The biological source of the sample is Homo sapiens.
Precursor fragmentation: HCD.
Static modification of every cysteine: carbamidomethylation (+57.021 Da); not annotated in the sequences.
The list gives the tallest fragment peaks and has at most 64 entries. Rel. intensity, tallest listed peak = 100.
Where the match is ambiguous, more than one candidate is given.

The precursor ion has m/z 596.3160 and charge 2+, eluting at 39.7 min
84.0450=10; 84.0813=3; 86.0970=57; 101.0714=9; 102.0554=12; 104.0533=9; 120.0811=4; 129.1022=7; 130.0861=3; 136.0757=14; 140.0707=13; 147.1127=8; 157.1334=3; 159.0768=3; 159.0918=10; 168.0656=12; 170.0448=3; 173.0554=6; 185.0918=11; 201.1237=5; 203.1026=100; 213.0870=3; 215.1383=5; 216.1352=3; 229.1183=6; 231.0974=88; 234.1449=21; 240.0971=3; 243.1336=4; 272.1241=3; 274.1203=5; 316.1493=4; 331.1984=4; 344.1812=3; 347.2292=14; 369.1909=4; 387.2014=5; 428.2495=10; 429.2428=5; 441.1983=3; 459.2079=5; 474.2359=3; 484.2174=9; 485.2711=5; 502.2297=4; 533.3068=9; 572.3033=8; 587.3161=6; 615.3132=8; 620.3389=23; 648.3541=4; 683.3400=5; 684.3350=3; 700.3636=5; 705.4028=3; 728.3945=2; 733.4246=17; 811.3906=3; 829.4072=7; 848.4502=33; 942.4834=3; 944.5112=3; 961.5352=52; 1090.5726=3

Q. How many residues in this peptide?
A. It contains 10 residues.

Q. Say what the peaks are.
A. 147.1127 is y1+; 234.1449 is y2+; 347.2292 is y3+; 533.3068 is y4+; 620.3389 is y5+; 733.4246 is y6+; 848.4502 is y7+; 961.5352 is y8+; 1090.5726 is y9+; 231.0974 is b2+; 344.1812 is b3+; 459.2079 is b4+; 129.1022 is y1-H2O+; 130.0861 is y1-NH3+; 216.1352 is y2-H2O+; 944.5112 is y8-NH3+; 213.0870 is b2-H2O+; 441.1983 is b4-H2O+; 203.1026 is a2+; 587.3161 is precursor-H2O++; 201.1237 is int(LS); 215.1383 is int(EL-CO); 229.1183 is int(LD); 243.1336 is int(EL); 274.1203 is int(SW); 316.1493 is int(DLS); 369.1909 is int(LSW-H2O); 387.2014 is int(LSW); 474.2359 is int(SWIS); 502.2297 is int(DLSW); 84.0450 is imm. E-H2O; 84.0813 is imm. K-NH3; 86.0970 is imm. L/I; 102.0554 is imm. E; 159.0918 is imm. W

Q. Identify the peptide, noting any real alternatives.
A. TELDLSWISK (0.99)

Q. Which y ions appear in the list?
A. y1, y2, y3, y4, y5, y6, y7, y8 and y9.

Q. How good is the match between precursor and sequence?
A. Calculation gives m/z 596.3164, hence an error of -0.7 ppm.

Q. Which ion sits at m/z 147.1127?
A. What appears at m/z 147.1127 is y1+, namely the last residue (K), charge 1+.